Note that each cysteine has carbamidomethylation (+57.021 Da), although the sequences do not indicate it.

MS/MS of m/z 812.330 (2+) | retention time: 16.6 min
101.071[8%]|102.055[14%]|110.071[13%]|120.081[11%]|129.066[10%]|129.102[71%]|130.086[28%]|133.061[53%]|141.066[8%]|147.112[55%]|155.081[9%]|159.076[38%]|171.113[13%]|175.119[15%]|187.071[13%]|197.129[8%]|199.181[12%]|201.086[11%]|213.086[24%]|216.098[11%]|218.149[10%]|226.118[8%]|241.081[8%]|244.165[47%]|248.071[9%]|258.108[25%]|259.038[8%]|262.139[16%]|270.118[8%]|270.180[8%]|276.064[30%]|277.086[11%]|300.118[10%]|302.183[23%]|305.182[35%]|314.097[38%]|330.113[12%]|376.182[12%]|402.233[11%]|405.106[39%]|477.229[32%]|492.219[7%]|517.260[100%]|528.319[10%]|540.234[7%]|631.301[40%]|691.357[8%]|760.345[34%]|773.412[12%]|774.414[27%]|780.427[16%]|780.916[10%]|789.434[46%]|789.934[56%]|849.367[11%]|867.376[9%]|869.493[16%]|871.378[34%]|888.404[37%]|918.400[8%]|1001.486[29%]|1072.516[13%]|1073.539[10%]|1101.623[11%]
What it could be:
* DCEM[Oxidation]ALQENPDSAK | 90%
Modified residues: oxidation on M4
Intensity explained: 43%
Observed mass: 1622.645 Da
Peak assignments:
147.112  y1+
218.149  y2+
305.182  y3+
517.260  y5+
631.301  y6+
760.345  y7+
888.404  y8+
1001.486  y9+
1072.516  y10+
276.064  b2+
405.106  b3+
129.102  y1-H2O+
130.086  y1-NH3+
871.378  y8-NH3+
248.071  a2+
300.118  int. PDS
101.071  imm(Q)
102.055  imm(E)

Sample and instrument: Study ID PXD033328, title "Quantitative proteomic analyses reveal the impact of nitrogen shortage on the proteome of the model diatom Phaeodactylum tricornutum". The biological material was derived from Phaeodactylum tricornutum. The study provides a reference proteome of the model diatom Phaeodactylum tricornutum under nitrogen shortage. Cells were grown for 7 days in triplicate flasks in nitrogen-rich (10N10P) or nitrate-free (00N10P) artificial seawater medium, and proteomes were compared by label-free quantitative proteomics. Experimental condition: strain: Pt1 CCMP2561; material: cells; time: 7 days. Protein digestion was performed with trypsin. Acquired on Q Exactive HF with HCD.